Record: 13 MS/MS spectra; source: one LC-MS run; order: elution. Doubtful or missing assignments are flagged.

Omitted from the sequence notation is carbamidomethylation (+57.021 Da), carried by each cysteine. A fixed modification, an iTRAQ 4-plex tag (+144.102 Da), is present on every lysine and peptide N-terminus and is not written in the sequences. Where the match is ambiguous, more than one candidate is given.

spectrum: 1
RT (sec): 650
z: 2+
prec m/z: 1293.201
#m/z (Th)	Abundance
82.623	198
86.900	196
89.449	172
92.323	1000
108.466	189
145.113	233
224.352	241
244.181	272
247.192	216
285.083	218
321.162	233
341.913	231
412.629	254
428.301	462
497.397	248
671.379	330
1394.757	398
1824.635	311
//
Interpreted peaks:
b1 244.181
b3 428.301
b5 671.379
Top candidate: VALQDAGLSVSDIDDVILVGGQTR
Probability: 0.60
Alternatives: anything else (confidence 0.40)
Neutral mass: 2584.387 Da

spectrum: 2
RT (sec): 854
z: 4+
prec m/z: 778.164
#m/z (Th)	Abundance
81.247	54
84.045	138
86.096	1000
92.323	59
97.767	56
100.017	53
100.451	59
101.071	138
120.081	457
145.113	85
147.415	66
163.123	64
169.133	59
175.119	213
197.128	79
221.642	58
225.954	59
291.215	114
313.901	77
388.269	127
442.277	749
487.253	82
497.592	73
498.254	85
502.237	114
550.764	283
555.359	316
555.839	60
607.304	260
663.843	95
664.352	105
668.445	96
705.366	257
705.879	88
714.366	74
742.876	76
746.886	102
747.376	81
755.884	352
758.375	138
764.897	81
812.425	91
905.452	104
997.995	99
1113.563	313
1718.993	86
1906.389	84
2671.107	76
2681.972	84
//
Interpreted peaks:
E-H2O immonium 84.045
L/I immonium 86.096
Q immonium 101.071
int(PV-CO) 169.133
y1 175.119
int(PV) 197.128
y4^2 221.642
y4 442.277
b4 502.237
b9^2 550.764
y5 555.359
b10^2 607.304
b11^2 663.843
y6 668.445
b12-H2O^2 705.366
b12^2 714.366
b13-H2O^2 755.884
b13^2 764.897
b14-H2O^2 812.425
Top candidate: AGNDANRQELLTTLQNLSNDELLPVAR
Probability: 0.90
Neutral mass: 3108.627 Da
Stretches of unproven order: A1-D4, A5-E9, L14-E21, P24-A26

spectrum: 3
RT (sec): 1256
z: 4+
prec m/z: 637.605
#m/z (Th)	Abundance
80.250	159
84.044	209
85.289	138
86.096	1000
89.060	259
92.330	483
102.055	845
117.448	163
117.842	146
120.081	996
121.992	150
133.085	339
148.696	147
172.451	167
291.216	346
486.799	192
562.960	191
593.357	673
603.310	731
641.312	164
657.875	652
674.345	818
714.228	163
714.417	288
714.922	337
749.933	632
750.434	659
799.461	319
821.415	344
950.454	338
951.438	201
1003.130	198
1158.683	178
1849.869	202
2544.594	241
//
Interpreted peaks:
E-H2O immonium 84.044
L/I immonium 86.096
E immonium 102.055
F immonium 120.081
y1 291.216
y7^2 486.799
y9^2 593.357
b4 603.310
y10^2 657.875
b5 674.345
y11^2 714.417
y11^2+i 714.922
y12^2 749.933
y12^2+i 750.434
y13^2 799.461
b6 821.415
b7 950.454
Top candidate: SELEAFEVALENVRPTVEVK
Probability: 0.99
Neutral mass: 2546.391 Da
Stretches of unproven order: S1-E4, N12-V13, R14-V19

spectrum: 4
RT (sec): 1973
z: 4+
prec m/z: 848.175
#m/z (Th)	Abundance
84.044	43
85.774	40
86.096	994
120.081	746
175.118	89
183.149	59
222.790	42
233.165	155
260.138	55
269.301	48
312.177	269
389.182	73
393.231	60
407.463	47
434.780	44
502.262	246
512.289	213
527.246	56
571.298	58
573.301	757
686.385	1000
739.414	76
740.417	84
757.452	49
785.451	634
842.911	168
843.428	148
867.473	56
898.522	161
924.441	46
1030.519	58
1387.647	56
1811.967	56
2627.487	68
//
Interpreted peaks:
E-H2O immonium 84.044
L/I immonium 86.096
F immonium 120.081
y1 175.118
b1 260.138
y2 312.177
b2 389.182
b3 502.262
y4 512.289
int(PLSGGD) 527.246
y9-NH3^2 571.298
b4 573.301
b5 686.385
y6 739.414
a6 757.452
b6 785.451
y15^2 842.911
y7 867.473
b7 898.522
y12 1387.647
Top candidate: DEIALVLFGTDGTDNPLSGGDQYQNITVHR
Probability: 0.90
Neutral mass: 3388.671 Da
Stretches of unproven order: F8-N15, P16-S18, G19-Y23, N25-I26, T27-V28

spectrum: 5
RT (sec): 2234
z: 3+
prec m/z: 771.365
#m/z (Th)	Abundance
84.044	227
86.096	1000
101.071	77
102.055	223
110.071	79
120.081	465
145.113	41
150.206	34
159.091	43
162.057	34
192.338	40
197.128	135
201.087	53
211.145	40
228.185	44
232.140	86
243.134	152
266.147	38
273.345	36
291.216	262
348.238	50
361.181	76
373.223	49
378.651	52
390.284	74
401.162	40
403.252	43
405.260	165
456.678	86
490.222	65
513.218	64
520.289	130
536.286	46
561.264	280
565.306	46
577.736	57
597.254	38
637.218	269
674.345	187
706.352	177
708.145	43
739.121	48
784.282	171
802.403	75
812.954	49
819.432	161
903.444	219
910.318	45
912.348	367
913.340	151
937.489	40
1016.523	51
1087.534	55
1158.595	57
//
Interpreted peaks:
E-H2O immonium 84.044
L/I immonium 86.096
Q immonium 101.071
E immonium 102.055
F immonium 120.081
int(EA) 201.087
y2 232.140
int(LE) 243.134
y3 361.181
y4 490.222
y5 561.264
b4 637.218
y6 674.345
b5 784.282
y7 802.403
y8 903.444
b6 912.348
y9 1016.523
y11 1158.595
Top candidate: CDCGFQLEAALTQIAEEGR
Probability: 0.99
Neutral mass: 2311.073 Da
Stretches of unproven order: C1-G4, L7-E8, G18-R19

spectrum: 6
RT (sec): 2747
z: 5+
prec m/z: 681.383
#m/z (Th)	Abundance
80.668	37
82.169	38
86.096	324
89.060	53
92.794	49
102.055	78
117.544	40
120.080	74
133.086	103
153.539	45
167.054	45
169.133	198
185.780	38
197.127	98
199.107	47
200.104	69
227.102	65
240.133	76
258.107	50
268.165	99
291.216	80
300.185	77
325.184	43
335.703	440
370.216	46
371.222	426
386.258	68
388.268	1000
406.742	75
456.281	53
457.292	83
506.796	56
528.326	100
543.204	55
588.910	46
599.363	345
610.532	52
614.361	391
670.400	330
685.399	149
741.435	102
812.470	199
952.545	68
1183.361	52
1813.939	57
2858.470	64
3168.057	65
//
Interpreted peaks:
L/I immonium 86.096
E immonium 102.055
int(PV-CO) 169.133
int(PV) 197.127
int(TP) 199.107
int(AQ) 200.104
int(EP) 227.102
int(PAA) 240.133
int(QE) 258.107
int(PVA) 268.165
y1 291.216
b3 386.258
y2 388.268
b4 457.292
b5 528.326
b6 599.363
y4 614.361
b7 670.400
y5 685.399
b8 741.435
b9 812.470
y8 952.545
Top candidate: AVAAAAAAAVTPAAIAAATTTLAQEEPVAAPEPK
Probability: 0.90
Neutral mass: 3401.879 Da
Stretches of unproven order: A1-A3, V10-E26, P27-A29, P31-E32

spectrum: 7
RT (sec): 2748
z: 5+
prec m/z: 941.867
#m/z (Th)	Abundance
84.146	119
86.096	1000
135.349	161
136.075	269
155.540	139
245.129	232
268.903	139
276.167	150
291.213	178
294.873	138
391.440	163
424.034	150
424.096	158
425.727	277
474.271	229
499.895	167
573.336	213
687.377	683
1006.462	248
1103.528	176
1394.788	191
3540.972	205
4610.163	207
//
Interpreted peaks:
L/I immonium 86.096
Y immonium 136.075
int(PF) 245.129
y2 276.167
b3 474.271
b4 573.336
b5 687.377
y18^2 1006.462
y20-H2O^2 1103.528
Top candidate: TEVVNYCTEAPFIQTLCPTLVLGPGSINQAHQPDEYLETR
Probability: 0.60
Alternatives: anything else (confidence 0.40)
Neutral mass: 4704.299 Da

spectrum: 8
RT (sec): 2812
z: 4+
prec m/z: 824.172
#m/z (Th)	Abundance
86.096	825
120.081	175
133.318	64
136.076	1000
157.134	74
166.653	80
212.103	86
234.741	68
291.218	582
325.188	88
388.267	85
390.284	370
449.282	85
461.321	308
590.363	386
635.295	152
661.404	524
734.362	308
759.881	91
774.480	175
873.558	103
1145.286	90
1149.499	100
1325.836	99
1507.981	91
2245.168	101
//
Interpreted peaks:
L/I immonium 86.096
Y immonium 136.076
int(PN) 212.103
y1 291.218
int(PNL) 325.188
y2 390.284
y3 461.321
y4 590.363
b5 635.295
y5 661.404
b6 734.362
y6 774.480
y7 873.558
b11 1149.499
Top candidate: GM[Oxidation]NTAVGDEGGYAPNLGSNAEALAVIAEAVK
Probability: 0.90
Neutral mass: 3292.659 Da
Stretches of unproven order: G1-A5, G7-G11, Y12-A24

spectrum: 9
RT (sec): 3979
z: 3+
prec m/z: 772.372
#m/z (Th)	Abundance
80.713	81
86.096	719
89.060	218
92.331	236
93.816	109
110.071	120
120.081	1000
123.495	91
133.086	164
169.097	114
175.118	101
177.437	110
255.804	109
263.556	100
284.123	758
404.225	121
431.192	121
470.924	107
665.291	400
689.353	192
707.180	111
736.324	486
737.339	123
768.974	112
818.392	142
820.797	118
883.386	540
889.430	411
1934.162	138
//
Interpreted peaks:
L/I immonium 86.096
F immonium 120.081
int(PA) 169.097
y1 175.118
int(PAD) 284.123
y3 404.225
int(DAFP) 431.192
b4 665.291
y6 689.353
b5 736.324
y7 818.392
b6 883.386
y8 889.430
Top candidate: EFEDAFPADFIAEGIDQTR
Probability: 0.90
Neutral mass: 2314.094 Da
Stretches of unproven order: E1-D4, P7-I11, G14-D16, Q17-T18

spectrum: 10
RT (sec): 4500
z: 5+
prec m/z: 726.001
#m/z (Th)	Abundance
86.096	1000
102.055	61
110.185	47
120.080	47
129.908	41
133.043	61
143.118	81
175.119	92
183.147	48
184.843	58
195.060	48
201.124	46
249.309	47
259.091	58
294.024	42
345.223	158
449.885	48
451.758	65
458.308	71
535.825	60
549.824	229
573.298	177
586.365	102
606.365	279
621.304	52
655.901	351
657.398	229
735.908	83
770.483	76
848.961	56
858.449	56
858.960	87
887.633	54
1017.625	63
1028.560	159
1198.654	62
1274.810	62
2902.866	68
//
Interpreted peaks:
L/I immonium 86.096
E immonium 102.055
C(cam) immonium 133.043
y1 175.119
int(SI) 201.124
int(EE) 259.091
y3 345.223
b6^2 451.758
y4 458.308
b8^2 549.824
b4 573.298
y5 586.365
b9^2 606.365
b10^2 655.901
y6 657.398
b11^2 735.908
y7 770.483
b14^2 858.449
y9 1028.560
Top candidate: AELDGKPVIVCSTGIGGPSTSIAVEELAQLGIR
Probability: 0.90
Neutral mass: 3624.969 Da
Stretches of unproven order: A1-D4, G5-K6, P7-V8, S12-G14, I15-V24, G31-I32

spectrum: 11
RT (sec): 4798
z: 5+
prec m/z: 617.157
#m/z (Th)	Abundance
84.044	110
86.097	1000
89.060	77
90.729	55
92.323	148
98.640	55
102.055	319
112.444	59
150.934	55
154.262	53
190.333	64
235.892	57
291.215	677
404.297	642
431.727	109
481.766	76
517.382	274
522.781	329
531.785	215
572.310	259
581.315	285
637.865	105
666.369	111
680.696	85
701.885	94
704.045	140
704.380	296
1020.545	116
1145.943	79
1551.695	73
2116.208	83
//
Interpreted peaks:
E-H2O immonium 84.044
L/I immonium 86.097
E immonium 102.055
y1 291.215
y2 404.297
b5^2 431.727
y3 517.382
b7-H2O^2 522.781
b7^2 531.785
b8-H2O^2 572.310
b8^2 581.315
b9^2 637.865
b10^2 666.369
b11^2 701.885
b18^3 704.045
b18^3+i 704.380
Top candidate: SKDDQVTVIGAGVTLHEALAAAELLK
Probability: 0.90
Neutral mass: 3080.749 Da
Stretches of unproven order: S1-Q5, V6-T7, G12-A18, L19-E23

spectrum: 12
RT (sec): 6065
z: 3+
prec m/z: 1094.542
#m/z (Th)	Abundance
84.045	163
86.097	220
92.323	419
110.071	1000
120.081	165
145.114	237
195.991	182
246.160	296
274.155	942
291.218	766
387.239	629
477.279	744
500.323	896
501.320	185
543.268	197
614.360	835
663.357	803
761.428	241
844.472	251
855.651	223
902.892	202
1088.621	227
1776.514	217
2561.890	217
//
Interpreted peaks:
E-H2O immonium 84.045
L/I immonium 86.097
H immonium 110.071
F immonium 120.081
a1 246.160
b1 274.155
y1 291.218
b2 387.239
y3 477.279
b3 500.323
b4 614.360
y4 663.357
b5 761.428
b6-H2O 844.472
Top candidate: ELLNFTLLSDEDHQVCEQFGVWGEK
Probability: 0.90
Neutral mass: 3280.604 Da
Stretches of unproven order: T6-V21, G23-E24

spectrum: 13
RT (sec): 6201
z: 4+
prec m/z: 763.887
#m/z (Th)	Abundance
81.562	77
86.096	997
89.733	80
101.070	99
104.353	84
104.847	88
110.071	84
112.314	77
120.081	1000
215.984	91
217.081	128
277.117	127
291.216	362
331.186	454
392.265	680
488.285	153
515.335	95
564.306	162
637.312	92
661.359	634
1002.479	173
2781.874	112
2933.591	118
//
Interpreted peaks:
L/I immonium 86.096
Q immonium 101.070
H immonium 110.071
F immonium 120.081
int(DT) 217.081
int(FE) 277.117
y1 291.216
y5^2 331.186
y2 392.265
b3 488.285
y4 564.306
y5 661.359
Top candidate: TELM[Oxidation]QASLDQSVTHLMGLFEPGDTK
Probability: 0.45
Alternatives: TELMQASLDQSVTHLM[Oxidation]GLFEPGDTK (confidence 0.15); anything else (confidence 0.40)
Neutral mass: 3051.519 Da

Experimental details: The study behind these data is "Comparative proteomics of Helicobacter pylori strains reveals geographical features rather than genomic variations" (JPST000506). Sample conditions: organism: Helicobacter pylori. Digest: trypsin.